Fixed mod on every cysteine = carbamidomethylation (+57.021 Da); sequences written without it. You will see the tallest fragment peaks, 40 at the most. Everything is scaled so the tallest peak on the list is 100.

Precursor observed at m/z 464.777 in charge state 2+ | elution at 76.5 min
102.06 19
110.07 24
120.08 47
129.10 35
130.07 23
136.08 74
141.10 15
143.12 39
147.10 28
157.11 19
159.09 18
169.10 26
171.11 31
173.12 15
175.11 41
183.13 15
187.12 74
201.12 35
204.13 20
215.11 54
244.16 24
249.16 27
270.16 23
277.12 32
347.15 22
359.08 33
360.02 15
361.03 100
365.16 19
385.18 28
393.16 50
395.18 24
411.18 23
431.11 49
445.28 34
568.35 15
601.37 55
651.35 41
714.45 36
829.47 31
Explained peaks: 445.28: y4; 601.37: y6 +GV; 714.45: y7 +L; 829.47: y8 +D
Top hit: VDLGVLGKQ [0.80]
Precursor neutral mass: 927.539 Da

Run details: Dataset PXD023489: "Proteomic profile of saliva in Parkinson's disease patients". Sampled organism(s): Homo sapiens. Sample conditions: material: saliva. Proteolysis was carried out with trypsin. Analysis was carried out on Q Exactive.